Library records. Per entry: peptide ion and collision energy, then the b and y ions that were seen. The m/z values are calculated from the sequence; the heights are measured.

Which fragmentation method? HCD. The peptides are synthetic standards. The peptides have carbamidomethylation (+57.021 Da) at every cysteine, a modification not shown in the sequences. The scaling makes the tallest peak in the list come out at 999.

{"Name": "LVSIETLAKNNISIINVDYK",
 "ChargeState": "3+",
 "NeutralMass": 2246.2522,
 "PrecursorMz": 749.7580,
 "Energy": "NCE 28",
 "masses": [147.113, 213.160, 300.192, 310.176, 376.203, 413.276, 425.203, 524.271, 535.316, 542.318, 638.314, 643.366, 648.880, 692.396, 710.893, 746.412, 751.398, 802.954, 827.487, 853.478, 864.483, 917.999, 951.515, 955.582, 974.541, 1018.057, 1064.599, 1067.591, 1069.625, 1178.642, 1183.668, 1292.684, 1491.817],
 "heights": [56, 580, 216, 271, 22, 31, 123, 69, 27, 52, 232, 34, 60, 19, 130, 165, 383, 82, 40, 280, 210, 312, 939, 26, 137, 999, 75, 65, 35, 33, 167, 68, 23],
 "ion": ["y1+", "b2+", "b3+", "y2+", "y6++", "b4+", "y3+", "y4+", "b10++", "b5+", "y5+", "b6+", "b12++", "b13++", "y12++", "y13++", "y6+", "y14++", "b8+", "y15++", "y7+", "y16++", "y8+", "b9+", "y17++", "y18++", "y9+", "y19++", "b10+", "y10+", "b11+", "y11+", "y13+"]}

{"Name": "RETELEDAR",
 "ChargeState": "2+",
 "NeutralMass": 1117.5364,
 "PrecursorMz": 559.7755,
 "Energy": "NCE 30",
 "masses": [175.119, 246.156, 286.151, 361.183, 516.241, 603.310, 629.325, 758.368, 833.400, 873.395, 944.432, 962.443],
 "heights": [142, 999, 14, 44, 58, 38, 32, 80, 39, 876, 47, 51],
 "ion": ["y1+", "y2+", "b2+", "y3+", "b4+", "y5+", "b5+", "b6+", "y7+", "b7+", "b8+", "y8+"]}

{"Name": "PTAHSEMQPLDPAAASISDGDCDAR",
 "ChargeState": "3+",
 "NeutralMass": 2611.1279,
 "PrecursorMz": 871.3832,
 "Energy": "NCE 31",
 "masses": [175.119, 181.095, 246.156, 270.145, 407.204, 441.692, 490.219, 521.214, 604.274, 623.278, 652.801, 688.319, 693.262, 703.304, 723.838, 754.319, 808.289, 882.377, 895.321, 1008.405, 1092.514, 1095.437, 1166.474, 1207.521, 1207.541, 1405.601],
 "heights": [199, 88, 305, 54, 114, 187, 165, 252, 287, 129, 89, 197, 443, 136, 94, 163, 290, 919, 999, 327, 239, 411, 327, 613, 613, 256],
 "ion": ["y1+", "y3++", "y2+", "b3+", "b4+", "b8++", "b9++", "y4+", "b11++", "b6+", "b12++", "b13++", "y6+", "y14++", "b14++", "b7+", "y7+", "b8+", "y8+", "y9+", "b10+", "y10+", "y11+", "y23++", "b11+", "y14+"]}

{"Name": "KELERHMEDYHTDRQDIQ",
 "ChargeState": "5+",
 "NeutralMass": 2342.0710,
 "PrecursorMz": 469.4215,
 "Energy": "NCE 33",
 "masses": [147.076, 258.145, 260.160, 371.229, 390.185, 397.219, 462.740, 490.226, 527.261, 584.774, 614.285, 658.290, 666.306, 695.313, 695.985, 1042.466],
 "heights": [999, 59, 26, 27, 26, 130, 51, 73, 156, 858, 73, 99, 214, 421, 318, 32],
 "ion": ["y1+", "b2+", "y2+", "b3+", "b9+++", "b6++", "b7++", "b11+++", "b8++", "b9++", "b14+++", "y15+++", "b10++", "b16+++", "y16+++", "b16++"]}

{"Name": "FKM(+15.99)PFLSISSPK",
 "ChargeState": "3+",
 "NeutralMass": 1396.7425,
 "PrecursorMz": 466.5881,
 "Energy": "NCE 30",
 "masses": [147.113, 212.107, 244.166, 260.633, 266.160, 276.171, 309.676, 331.198, 334.167, 390.709, 418.230, 423.206, 434.225, 488.279, 490.767, 520.259, 531.314, 561.797, 618.346, 625.844, 667.327, 731.430, 780.411, 867.443, 878.498, 975.551],
 "heights": [100, 17, 583, 15, 26, 98, 12, 156, 46, 42, 546, 97, 23, 20, 3, 82, 259, 9, 999, 27, 203, 239, 30, 32, 17, 30],
 "ion": ["y1+", "b3++", "y2+", "b4++", "y5++", "b2+", "y6++", "y3+", "b5++", "b6++", "y4+", "b3+", "b7++", "y9++", "b8++", "b4+", "y5+", "y10++", "y6+", "y11++", "b5+", "y7+", "b6+", "b7+", "y8+", "y9+"]}

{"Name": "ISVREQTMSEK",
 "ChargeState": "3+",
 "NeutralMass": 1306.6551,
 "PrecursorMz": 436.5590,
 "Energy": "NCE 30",
 "masses": [147.113, 201.123, 276.155, 363.187, 494.228, 504.743, 554.277, 581.282, 585.336, 595.276, 597.793, 713.394, 852.377],
 "heights": [84, 35, 30, 59, 25, 27, 211, 3, 3, 22, 999, 6, 9],
 "ion": ["y1+", "b2+", "y2+", "y3+", "y4+", "y8++", "y9++", "b10++", "b5+", "y5+", "y10++", "b6+", "y7+"]}

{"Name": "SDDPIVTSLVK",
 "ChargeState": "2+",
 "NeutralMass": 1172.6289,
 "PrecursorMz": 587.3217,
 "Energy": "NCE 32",
 "masses": [147.113, 203.066, 246.181, 318.093, 359.265, 380.252, 415.146, 428.779, 446.297, 486.292, 528.230, 547.345, 627.298, 646.413, 759.497, 856.550, 971.577, 1086.604],
 "heights": [130, 569, 95, 421, 37, 8, 146, 999, 142, 100, 62, 503, 31, 992, 478, 869, 304, 35],
 "ion": ["y1+", "b2+", "y2+", "b3+", "y3+", "y7++", "b4+", "y8++", "y4+", "y9++", "b5+", "y5+", "b6+", "y6+", "y7+", "y8+", "y9+", "y10+"]}

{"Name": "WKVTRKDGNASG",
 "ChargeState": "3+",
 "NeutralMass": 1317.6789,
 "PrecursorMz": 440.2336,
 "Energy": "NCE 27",
 "masses": [163.071, 234.108, 315.182, 414.250, 453.225, 457.764, 486.275, 502.760, 515.298, 543.296, 566.807, 578.815, 622.331],
 "heights": [867, 35, 142, 79, 35, 50, 104, 792, 471, 269, 760, 999, 270],
 "ion": ["y2+", "y3+", "b2+", "b3+", "y9++", "b7++", "b8++", "y10++", "b4+", "b9++", "y11++", "b10++", "b11++"]}

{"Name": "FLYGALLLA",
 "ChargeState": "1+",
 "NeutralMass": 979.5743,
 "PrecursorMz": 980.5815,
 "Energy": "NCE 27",
 "masses": [203.139, 261.160, 316.223, 424.223, 429.307, 481.245, 552.282, 557.366, 665.366, 720.429, 778.450, 891.534],
 "heights": [37, 120, 19, 58, 20, 62, 539, 6, 999, 28, 555, 95],
 "ion": ["y2+", "b2+", "y3+", "b3+", "y4+", "b4+", "b5+", "y6+", "b6+", "y7+", "b7+", "b8+"]}

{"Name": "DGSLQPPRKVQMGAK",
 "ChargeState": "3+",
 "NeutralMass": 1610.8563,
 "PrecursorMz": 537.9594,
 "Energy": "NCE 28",
 "masses": [147.113, 173.056, 218.150, 260.088, 275.171, 373.172, 501.230, 507.797, 556.324, 620.353, 669.353, 676.895, 720.411, 748.922],
 "heights": [372, 121, 39, 163, 21, 43, 34, 32, 999, 403, 41, 319, 268, 38],
 "ion": ["y1+", "b2+", "y2+", "b3+", "y3+", "b4+", "b5+", "y9++", "y10++", "y11++", "b12++", "y12++", "y13++", "y14++"]}

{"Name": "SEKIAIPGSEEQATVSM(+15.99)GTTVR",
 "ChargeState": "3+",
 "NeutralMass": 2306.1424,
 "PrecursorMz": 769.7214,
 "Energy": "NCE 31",
 "masses": [173.092, 175.119, 217.082, 458.261, 484.247, 529.298, 533.304, 642.382, 680.340, 767.372, 833.391, 866.440, 967.488, 1038.525, 1141.573, 1295.626],
 "heights": [82, 250, 92, 220, 118, 420, 258, 999, 127, 836, 730, 340, 551, 387, 130, 113],
 "ion": ["b3++", "y1+", "b2+", "b4+", "y9++", "b5+", "y5+", "b6+", "y6+", "y7+", "y16++", "y8+", "y9+", "y10+", "b11+", "y12+"]}

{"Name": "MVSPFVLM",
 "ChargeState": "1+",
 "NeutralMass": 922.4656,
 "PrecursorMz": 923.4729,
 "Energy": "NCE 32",
 "masses": [150.058, 231.116, 263.142, 318.148, 362.211, 415.201, 509.279, 562.269, 606.332, 661.338, 693.364, 774.422],
 "heights": [64, 416, 284, 588, 138, 213, 117, 999, 616, 442, 112, 97],
 "ion": ["y1+", "b2+", "y2+", "b3+", "y3+", "b4+", "y4+", "b5+", "y5+", "b6+", "y6+", "b7+"]}